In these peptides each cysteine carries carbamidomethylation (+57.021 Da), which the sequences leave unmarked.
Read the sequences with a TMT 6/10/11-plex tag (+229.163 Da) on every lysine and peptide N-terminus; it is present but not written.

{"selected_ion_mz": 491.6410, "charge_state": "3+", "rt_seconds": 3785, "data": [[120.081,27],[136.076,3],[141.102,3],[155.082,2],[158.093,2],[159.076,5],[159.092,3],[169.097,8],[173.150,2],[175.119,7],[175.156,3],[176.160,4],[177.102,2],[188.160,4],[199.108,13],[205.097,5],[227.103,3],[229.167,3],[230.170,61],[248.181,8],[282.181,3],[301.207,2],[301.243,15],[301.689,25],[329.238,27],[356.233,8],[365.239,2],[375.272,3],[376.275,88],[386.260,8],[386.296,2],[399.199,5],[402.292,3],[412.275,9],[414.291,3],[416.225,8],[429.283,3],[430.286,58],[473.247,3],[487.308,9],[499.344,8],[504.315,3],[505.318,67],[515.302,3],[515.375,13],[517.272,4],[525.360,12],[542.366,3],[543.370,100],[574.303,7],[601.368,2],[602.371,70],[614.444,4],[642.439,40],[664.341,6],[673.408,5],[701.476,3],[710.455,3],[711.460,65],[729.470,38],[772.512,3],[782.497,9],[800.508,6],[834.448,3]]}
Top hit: VTLVSAAPEK, high
Mods: only the fixed ones; Calculated mass: 1471.9016 Da; Mass error: -0.3 ppm; Cleavages seen: 9 of 9; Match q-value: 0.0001; Protein match: Acyl-coenzyme A thioesterase 13 (Acot13, Q9CQR4); Location: 28-37; Taxon: Mus musculus; Order taken from the database: none
Fragment matches: 141.10: internal AP-CO; 159.08: internal SA; 169.10: internal AP; 199.11: internal PE-CO; 227.10: internal PE; 230.17: cleaved tag; 301.24: a1; 301.69: y3^2; 329.24: b1; 376.28: y1; 402.29: a2; 412.28: b2-H2O; 430.29: b2; 487.31: y2-H2O; 505.32: y2; 515.38: a3; 525.36: b3-H2O; 543.37: b3; 602.37: y3; 614.44: a4; 642.44: b4; 673.41: y4; 701.48: a5; 711.46: b5-H2O; 729.47: b5; 772.51: a6; 782.50: b6-H2O; 800.51: b6

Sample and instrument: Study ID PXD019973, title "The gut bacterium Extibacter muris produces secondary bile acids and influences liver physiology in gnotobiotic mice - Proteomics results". The sample under study is from Mus musculus. The sample: material: liver. Protease used: trypsin. Spectra were acquired on Q Exactive HF.